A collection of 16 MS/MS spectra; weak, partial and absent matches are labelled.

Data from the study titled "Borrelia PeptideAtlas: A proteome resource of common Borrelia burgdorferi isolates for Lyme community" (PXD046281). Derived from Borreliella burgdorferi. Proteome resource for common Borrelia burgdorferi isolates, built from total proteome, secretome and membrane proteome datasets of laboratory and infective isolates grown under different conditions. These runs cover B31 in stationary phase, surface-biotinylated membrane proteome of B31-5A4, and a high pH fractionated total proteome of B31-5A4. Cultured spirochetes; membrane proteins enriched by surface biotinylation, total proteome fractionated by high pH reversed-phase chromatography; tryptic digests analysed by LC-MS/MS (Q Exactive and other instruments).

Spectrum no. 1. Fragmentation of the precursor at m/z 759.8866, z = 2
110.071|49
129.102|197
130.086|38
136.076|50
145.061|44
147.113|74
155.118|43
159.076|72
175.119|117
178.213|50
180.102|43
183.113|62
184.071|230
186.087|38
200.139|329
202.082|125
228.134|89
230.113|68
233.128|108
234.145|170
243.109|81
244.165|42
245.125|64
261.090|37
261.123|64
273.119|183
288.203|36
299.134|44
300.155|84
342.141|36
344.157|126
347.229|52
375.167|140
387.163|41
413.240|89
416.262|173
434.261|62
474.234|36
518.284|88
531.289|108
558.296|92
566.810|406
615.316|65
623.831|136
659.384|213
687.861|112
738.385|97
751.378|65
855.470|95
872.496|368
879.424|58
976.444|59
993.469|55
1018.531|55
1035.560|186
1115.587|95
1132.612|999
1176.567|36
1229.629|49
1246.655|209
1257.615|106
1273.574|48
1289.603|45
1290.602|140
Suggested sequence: [+42.0106]-TGANPYNVKDQLR at M+1 [very likely, 90%]
Calculated monoisotopic mass: 1516.7634 Da | Explained intensity: 56% | Residues whose order the peaks leave open: G2-A3, N7-V8
Peak labels: 1132.612 [y9]; 566.810 [y9++]; 872.496 [y7]; 659.384 [y5]; 1246.655 [y10]; 1035.560 [y8]; 416.262 [y3]; 375.167 [NPY internal]; 623.831 [y10++]; 175.119 [y1]; 687.861 [y12++]; 531.289 [y4]; 233.128 [PY-CO internal]; 855.470 [y7-NH3]; 1115.587 [y9-NH3]; 558.296 [y9-NH3++]; 518.284 [y8++]; 243.109 [GAN internal]; 615.316 [y10-NH3++]; 261.123 [PY internal]; 1018.531 [y8-NH3]; 136.076 [immonium Y]; 1229.629 [y10-NH3]; 186.087 [AN internal]; 288.203 [y2]; 474.234 [PYNV internal]

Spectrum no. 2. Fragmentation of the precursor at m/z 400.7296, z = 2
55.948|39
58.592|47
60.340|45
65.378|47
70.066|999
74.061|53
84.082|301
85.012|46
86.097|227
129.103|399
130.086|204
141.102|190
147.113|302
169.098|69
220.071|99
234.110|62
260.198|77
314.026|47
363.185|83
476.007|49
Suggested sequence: no peptide assigned

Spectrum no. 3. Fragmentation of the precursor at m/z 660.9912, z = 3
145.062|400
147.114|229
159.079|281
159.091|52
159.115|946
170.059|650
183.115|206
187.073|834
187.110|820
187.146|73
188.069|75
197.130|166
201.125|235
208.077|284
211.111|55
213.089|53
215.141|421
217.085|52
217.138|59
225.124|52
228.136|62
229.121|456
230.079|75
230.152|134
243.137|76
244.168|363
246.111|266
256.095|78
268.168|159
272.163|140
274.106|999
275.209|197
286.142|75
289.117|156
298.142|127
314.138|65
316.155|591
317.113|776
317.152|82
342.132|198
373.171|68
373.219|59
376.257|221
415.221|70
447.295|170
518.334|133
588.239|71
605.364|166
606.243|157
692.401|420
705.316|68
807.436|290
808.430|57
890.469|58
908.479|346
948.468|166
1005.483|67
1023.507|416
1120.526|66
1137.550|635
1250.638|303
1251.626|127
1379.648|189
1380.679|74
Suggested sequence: [+42.0106]-SGEVSVELNDTDSSAATKK at M+1 [near certain, 98%]
Calculated monoisotopic mass: 1978.9331 Da | Explained intensity: 41% | Residues whose order the peaks leave open: S1-G2, E3-E7
Peak labels: 187.073 [b2]; 1137.550 [y11]; 316.155 [EVS internal]; 692.401 [y7]; 1023.507 [y10]; 908.479 [y9]; 1250.638 [y12]; 807.436 [y8]; 159.079 [a2]; 246.111 [SSA internal]; 147.114 [y1]; 376.257 [y3]; 275.209 [y2]; 447.295 [y4]; 605.364 [y6]; 518.334 [y5]; 298.142 [EVS-H2O internal]; 1251.626 [y12 13C]; 317.152 [SSAA internal]; 286.142 [GEV internal]; 415.221 [EVSV internal]; 373.171 [GEVS internal]; 1005.483 [y10-H2O]; 1120.526 [y11-NH3]; 890.469 [y9-H2O]; 808.430 [y8 13C]

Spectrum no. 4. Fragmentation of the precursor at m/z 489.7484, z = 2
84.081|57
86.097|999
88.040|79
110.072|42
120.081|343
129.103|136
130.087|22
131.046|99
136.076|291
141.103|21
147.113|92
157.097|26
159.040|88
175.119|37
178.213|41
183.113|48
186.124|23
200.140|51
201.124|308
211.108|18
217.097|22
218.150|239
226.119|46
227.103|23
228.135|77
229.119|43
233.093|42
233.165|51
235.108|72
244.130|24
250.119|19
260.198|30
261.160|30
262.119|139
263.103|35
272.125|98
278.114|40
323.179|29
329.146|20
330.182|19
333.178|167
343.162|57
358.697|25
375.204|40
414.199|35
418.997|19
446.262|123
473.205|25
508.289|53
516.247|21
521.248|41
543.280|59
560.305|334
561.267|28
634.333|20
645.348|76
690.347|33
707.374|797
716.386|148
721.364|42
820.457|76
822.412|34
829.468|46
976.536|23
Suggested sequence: [+42.0106]-DIFNLDAK at M+1 [very likely, 90%]
Calculated monoisotopic mass: 976.4866 Da | Explained intensity: 70% | Residues whose order the peaks leave open: none
Peak labels: 86.097 [immonium L/I]; 707.374 [y6]; 120.081 [immonium F]; 560.305 [y5]; 201.124 [y2-NH3]; 218.150 [y2]; 333.178 [y3]; 262.119 [FN internal]; 129.103 [y1-H2O]; 446.262 [y4]; 147.113 [y1]; 88.040 [immonium D]; 228.135 [NL internal]; 820.457 [y7]; 543.280 [y5-NH3]; 84.081 [immonium K-NH3]; 343.162 [NLD internal]; 233.165 [IF-CO internal]; 200.140 [y2-H2O]; 229.119 [LD internal]; 375.204 [IFN internal]; 414.199 [NLDA internal]; 690.347 [y6-NH3]; 261.160 [IF internal]; 130.087 [y1-NH3]

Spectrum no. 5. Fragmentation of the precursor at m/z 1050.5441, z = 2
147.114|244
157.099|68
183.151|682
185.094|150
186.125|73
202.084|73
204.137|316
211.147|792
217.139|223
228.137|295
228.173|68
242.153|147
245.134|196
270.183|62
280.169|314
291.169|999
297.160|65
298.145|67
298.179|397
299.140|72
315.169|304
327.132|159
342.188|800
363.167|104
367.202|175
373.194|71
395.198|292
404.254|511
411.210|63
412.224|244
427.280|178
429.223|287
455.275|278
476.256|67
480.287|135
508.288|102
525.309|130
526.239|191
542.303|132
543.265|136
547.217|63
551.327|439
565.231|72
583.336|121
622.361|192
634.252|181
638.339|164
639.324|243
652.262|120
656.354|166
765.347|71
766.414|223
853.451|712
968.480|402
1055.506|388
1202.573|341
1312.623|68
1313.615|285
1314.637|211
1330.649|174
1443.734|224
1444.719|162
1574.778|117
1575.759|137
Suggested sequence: INSPIMIQFSN[+0.9840]SGSAFISGK at M+1 [near certain, 99%]
Calculated monoisotopic mass: 2098.0405 Da | Explained intensity: 88% | Residues whose order the peaks leave open: I1-N2, G13-S14
Peak labels: 291.169 [y3]; 342.188 [PIM internal]; 211.147 [PI internal]; 853.451 [y9]; 183.151 [PI-CO internal]; 404.254 [y4]; 551.327 [y5]; 968.480 [y10]; 298.179 [SPI internal]; 1055.506 [y11]; 1202.573 [y12]; 204.137 [y2]; 280.169 [SPI-H2O internal]; 315.169 [b3]; 228.137 [b2]; 395.198 [b4-NH3]; 429.223 [SPIM internal]; 1313.615 [y13-NH3]; 455.275 [PIMI internal]; 412.224 [b4]; 147.114 [y1]; 639.324 [b6-NH3]; 1443.734 [y14]; 217.139 [IM-CO internal]; 766.414 [y8]; 1314.637 [y13-NH3 13C]; 245.134 [IM internal]; 622.361 [y6]; 1330.649 [y13]; 656.354 [b6]; 638.339 [b6-H2O]; 1444.719 [y14 13C]; 185.094 [SP internal]; 242.153 [IQ internal]; 1575.759 [y15 13C]; 525.309 [b5]; 583.336 [PIMIQ internal]; 1574.778 [y15]; 363.167 [QFS internal]; 508.288 [b5-NH3]; 186.125 [y2-H2O]; 202.084 [NS internal]; 299.140 [NSP internal]; 373.194 [MIQ internal]; 157.099 [SP-CO internal]; 1312.623 [y13-H2O]; 298.145 [b3-NH3]; 476.256 [IQFS internal]; 297.160 [b3-H2O]

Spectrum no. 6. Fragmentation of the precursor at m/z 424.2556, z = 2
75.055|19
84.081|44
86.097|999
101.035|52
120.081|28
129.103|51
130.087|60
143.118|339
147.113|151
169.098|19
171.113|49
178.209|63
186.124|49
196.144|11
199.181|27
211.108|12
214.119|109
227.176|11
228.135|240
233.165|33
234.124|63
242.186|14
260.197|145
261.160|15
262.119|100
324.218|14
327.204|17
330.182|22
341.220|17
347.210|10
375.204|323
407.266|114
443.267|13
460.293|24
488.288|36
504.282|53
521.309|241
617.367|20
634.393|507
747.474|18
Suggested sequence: [+42.0106]-GIINFIK at M+1 [very likely, 90%]
Calculated monoisotopic mass: 845.5011 Da | Explained intensity: 79% | Residues whose order the peaks leave open: none
Peak labels: 86.097 [immonium L/I]; 634.393 [y5]; 375.204 [INF internal]; 521.309 [y4]; 228.135 [IN internal]; 147.113 [y1]; 260.197 [y2]; 407.266 [y3]; 262.119 [NF internal]; 234.124 [NF-CO internal]; 130.087 [y1-NH3]; 504.282 [y4-NH3]; 129.103 [y1-H2O]; 84.081 [immonium K-NH3]; 488.288 [IINF internal]; 120.081 [immonium F]; 199.181 [II-CO internal]; 617.367 [y5-NH3]; 747.474 [y6]; 341.220 [IIN internal]; 261.160 [y4++]; 242.186 [y2-H2O]; 227.176 [II internal]

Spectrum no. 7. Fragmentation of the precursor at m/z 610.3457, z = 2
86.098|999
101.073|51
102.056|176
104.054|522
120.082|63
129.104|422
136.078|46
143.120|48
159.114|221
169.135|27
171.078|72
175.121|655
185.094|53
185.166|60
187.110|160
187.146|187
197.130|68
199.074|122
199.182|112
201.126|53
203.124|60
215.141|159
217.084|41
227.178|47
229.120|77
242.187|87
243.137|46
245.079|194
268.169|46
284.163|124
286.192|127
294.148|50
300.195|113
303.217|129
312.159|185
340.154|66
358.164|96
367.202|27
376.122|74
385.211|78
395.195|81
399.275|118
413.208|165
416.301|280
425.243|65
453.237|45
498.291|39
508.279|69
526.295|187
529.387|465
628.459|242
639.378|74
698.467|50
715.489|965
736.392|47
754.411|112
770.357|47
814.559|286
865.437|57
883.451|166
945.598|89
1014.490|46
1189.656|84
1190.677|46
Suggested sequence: [+42.0106]-ISN[+0.9840]M[+15.9949]VISLRK [very likely, 95%]
Calculated monoisotopic mass: 1218.6642 Da | Explained intensity: 42% | Residues whose order the peaks leave open: I1-S2, V5-S7, R9-K10
Peak labels: 86.098 [immonium L/I]; 715.489 [y6]; 104.054 [immonium M]; 129.104 [y1-H2O]; 416.301 [y3]; 215.141 [a2]; 303.217 [y2]; 286.192 [y2-NH3]; 399.275 [y3-NH3]; 300.195 [VIS internal]; 358.164 [b3]; 340.154 [b3-H2O]; 698.467 [y6-NH3]; 243.137 [b2]

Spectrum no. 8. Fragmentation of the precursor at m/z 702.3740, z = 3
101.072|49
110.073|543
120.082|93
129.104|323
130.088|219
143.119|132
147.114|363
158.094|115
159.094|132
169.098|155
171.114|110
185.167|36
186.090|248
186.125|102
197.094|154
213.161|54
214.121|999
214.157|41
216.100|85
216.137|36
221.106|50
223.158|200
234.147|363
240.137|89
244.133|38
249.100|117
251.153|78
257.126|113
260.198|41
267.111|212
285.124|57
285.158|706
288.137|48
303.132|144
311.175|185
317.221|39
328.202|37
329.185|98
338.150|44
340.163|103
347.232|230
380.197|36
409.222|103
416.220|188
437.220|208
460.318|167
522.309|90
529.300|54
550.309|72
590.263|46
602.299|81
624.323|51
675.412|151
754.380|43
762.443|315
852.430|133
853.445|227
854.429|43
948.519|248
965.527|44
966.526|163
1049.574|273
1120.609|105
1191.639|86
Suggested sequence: unknown

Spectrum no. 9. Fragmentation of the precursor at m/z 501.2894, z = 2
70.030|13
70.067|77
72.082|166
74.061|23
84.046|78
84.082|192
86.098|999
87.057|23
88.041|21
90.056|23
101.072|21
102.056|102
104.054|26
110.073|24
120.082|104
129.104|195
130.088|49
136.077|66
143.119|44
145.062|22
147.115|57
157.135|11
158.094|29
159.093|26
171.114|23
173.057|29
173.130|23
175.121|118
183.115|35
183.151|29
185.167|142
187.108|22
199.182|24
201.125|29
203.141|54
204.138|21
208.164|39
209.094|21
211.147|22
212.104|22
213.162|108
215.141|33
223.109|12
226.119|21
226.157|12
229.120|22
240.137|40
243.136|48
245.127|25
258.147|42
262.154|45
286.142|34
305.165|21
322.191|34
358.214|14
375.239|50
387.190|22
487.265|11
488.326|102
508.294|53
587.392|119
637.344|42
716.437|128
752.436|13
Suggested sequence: N[+0.9840]GIEVILSR [near certain, 99%]
Calculated monoisotopic mass: 1000.5553 Da | Explained intensity: 64% | Residues whose order the peaks leave open: N1-G2
Peak labels: 86.098 [immonium L/I]; 72.082 [immonium V]; 185.167 [VI-CO internal]; 716.437 [y6]; 587.392 [y5]; 175.121 [y1]; 213.162 [VI internal]; 488.326 [y4]; 102.056 [immonium E]; 84.046 [immonium E-H2O]; 375.239 [y3]; 243.136 [IE internal]; 262.154 [y2]; 143.119 [GI-CO internal]; 258.147 [a3]; 183.115 [LS-H2O internal]; 286.142 [b3]; 215.141 [IE-CO internal]; 158.094 [y1-NH3]; 173.057 [b2]; 201.125 [LS internal]; 245.127 [y2-NH3]; 173.130 [LS-CO internal]; 171.114 [GI internal]; 145.062 [a2]; 229.120 [EV internal]; 88.041 [a1]; 358.214 [y3-NH3]

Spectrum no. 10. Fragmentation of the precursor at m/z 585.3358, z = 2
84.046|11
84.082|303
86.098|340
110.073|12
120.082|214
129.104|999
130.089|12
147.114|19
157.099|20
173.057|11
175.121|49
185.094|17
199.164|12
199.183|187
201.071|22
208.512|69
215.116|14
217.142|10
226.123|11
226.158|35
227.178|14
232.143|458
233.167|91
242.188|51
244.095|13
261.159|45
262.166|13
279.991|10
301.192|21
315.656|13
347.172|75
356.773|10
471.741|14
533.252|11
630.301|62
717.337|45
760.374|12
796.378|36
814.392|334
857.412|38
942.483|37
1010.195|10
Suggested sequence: LIKPSPWN[+0.9840]GR at M+1 [near certain, 99%]
Calculated monoisotopic mass: 1167.6400 Da | Explained intensity: 56% | Residues whose order the peaks leave open: none
Peak labels: 232.143 [y2]; 86.098 [immonium L/I]; 814.392 [y7]; 84.082 [immonium K-NH3]; 199.183 [a2]; 347.172 [y3]; 630.301 [y5]; 242.188 [IK internal]; 175.121 [y1]; 717.337 [y6]; 942.483 [y8]; 796.378 [y7-H2O]; 226.158 [KP internal]; 157.099 [PS-CO internal]; 185.094 [PS internal]; 215.116 [y2-NH3]; 227.178 [b2]; 471.741 [y8++]; 315.656 [y5++]; 173.057 [N[+0.9840]G internal]; 533.252 [y4]

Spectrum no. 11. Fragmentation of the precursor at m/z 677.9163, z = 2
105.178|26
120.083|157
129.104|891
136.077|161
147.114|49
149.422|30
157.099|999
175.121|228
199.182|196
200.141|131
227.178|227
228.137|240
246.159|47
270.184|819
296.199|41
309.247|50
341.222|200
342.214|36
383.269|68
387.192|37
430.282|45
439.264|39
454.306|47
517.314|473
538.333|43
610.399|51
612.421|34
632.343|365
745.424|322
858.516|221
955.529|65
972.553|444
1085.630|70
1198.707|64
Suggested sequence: [+42.0106]-ILLNLIDSAIAR at M+1 [near certain, 99%]
Calculated monoisotopic mass: 1352.8028 Da | Explained intensity: 39% | Residues whose order the peaks leave open: A9-I10
Peak labels: 517.314 [y5]; 972.553 [y9]; 632.343 [y6]; 745.424 [y7]; 175.121 [y1]; 858.516 [y8]; 341.222 [LLN internal]; 1085.630 [y10]; 955.529 [y9-NH3]; 1198.707 [y11]; 454.306 [LLNL internal]; 246.159 [y2]; 430.282 [y4]; 387.192 [IDSA internal]; 342.214 [y3-NH3]

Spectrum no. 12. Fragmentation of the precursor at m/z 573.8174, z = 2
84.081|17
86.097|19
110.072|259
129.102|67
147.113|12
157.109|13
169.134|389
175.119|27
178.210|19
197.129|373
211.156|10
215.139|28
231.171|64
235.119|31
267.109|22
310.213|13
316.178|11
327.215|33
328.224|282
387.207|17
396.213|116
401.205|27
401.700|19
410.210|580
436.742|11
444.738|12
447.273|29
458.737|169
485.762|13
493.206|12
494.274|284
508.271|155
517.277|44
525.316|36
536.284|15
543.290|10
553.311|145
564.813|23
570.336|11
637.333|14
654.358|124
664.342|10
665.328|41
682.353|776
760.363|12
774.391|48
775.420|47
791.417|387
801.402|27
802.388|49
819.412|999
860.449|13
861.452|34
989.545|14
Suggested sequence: no peptide assigned

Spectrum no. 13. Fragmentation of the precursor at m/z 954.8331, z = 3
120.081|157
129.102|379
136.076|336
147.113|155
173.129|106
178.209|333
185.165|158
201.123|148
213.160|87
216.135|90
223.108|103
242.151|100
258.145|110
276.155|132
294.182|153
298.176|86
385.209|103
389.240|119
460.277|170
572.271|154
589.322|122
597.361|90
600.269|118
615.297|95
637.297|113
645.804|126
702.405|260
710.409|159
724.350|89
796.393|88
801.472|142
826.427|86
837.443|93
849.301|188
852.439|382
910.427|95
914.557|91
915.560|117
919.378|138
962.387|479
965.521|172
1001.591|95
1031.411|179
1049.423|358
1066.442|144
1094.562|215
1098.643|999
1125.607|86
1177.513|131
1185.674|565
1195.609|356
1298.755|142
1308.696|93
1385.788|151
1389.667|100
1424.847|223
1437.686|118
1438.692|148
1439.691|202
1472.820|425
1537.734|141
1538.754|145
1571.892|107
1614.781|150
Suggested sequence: [+42.0106]-SYDTSHDISKLVSSLSPSLVLEALEK at M+2 [very likely, 95%]
Calculated monoisotopic mass: 2859.4753 Da | Explained intensity: 41% | Residues whose order the peaks leave open: S1-L11
Peak labels: 1098.643 [y10]; 1185.674 [y11]; 1472.820 [y14]; 129.102 [y1-H2O]; 136.076 [immonium Y]; 702.405 [y6]; 460.277 [y4]; 147.113 [y1]; 1385.788 [y13]; 1298.755 [y12]; 801.472 [y7]; 276.155 [y2]; 589.322 [y5]; 389.240 [y3]; 915.560 [y8 13C]; 258.145 [y2-H2O]; 1571.892 [y15]; 385.209 [SLSP internal]; 1001.591 [y9]; 914.557 [y8]; 298.176 [LSP internal]

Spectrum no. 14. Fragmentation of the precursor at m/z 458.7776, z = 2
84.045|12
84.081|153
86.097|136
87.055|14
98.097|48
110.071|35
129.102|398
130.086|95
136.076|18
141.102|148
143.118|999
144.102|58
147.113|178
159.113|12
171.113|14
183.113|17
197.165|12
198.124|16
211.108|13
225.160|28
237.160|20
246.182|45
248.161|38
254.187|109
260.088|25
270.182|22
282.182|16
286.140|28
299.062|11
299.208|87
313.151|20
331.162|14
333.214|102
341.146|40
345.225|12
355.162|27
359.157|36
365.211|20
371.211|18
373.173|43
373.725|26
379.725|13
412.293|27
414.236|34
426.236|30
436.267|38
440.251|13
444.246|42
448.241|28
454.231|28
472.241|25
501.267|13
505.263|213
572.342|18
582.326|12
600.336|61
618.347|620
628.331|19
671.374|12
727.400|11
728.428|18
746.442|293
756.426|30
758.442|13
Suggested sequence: [+42.0106]-KKLDSGVK [near certain, 98%]
Calculated monoisotopic mass: 915.5389 Da | Explained intensity: 74% | Residues whose order the peaks leave open: D4-G6
Peak labels: 143.118 [a1]; 618.347 [y6]; 129.102 [y1-H2O]; 746.442 [y7]; 505.263 [y5]; 147.113 [y1]; 84.081 [immonium K-NH3]; 86.097 [immonium L/I]; 130.086 [y1-NH3]; 299.208 [b2]; 600.336 [y6-H2O]; 246.182 [y2]; 373.173 [LDSG internal]; 444.246 [KLDS internal]; 359.157 [DSGV internal]; 412.293 [b3]; 373.725 [y7++]; 260.088 [DSG internal]; 365.211 [y7-NH3++]; 728.428 [y7-H2O]; 282.182 [b2-NH3]; 171.113 [b1]; 671.374 [b6]

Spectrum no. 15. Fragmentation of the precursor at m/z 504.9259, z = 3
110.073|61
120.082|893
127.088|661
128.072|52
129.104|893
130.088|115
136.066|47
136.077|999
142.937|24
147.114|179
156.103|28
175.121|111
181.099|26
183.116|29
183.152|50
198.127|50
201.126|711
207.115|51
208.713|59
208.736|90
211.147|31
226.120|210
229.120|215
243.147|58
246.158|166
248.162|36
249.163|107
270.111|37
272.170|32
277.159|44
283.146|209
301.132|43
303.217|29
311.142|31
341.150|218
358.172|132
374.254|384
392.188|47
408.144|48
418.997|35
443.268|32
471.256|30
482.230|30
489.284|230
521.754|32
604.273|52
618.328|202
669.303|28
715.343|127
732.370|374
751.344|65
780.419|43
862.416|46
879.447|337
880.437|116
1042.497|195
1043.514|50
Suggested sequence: [+42.0106]-AKDIYFNEDARK at M+1 [near certain, 99%]
Calculated monoisotopic mass: 1510.7416 Da | Explained intensity: 73% | Residues whose order the peaks leave open: A1-I4
Peak labels: 136.077 [immonium Y]; 129.104 [y1-H2O]; 120.082 [immonium F]; 201.126 [DI-CO internal]; 374.254 [y3]; 732.370 [y6]; 879.447 [y7]; 489.284 [y4]; 229.120 [DI internal]; 283.146 [YF-CO internal]; 618.328 [y5]; 1042.497 [y8]; 147.114 [y1]; 358.172 [y6-NH3++]; 715.343 [y6-NH3]; 880.437 [y7 13C]; 130.088 [y1-NH3]; 249.163 [IY-CO internal]; 1043.514 [y8 13C]; 392.188 [DIY internal]; 862.416 [y7-NH3]; 277.159 [IY internal]; 521.754 [y8++]; 311.142 [YF internal]; 303.217 [y2]

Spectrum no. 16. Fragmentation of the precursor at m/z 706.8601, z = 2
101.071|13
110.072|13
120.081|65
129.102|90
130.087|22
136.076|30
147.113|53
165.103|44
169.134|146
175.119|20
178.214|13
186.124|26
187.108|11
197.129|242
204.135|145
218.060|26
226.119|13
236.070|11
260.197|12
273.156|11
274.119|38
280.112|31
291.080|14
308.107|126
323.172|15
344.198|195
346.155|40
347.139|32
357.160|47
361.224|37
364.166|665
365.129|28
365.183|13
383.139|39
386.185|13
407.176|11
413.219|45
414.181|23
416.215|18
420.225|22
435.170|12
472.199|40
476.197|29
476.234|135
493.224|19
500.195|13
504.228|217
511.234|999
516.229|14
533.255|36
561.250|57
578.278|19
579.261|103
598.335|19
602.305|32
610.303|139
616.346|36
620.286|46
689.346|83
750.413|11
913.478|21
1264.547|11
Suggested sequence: unassigned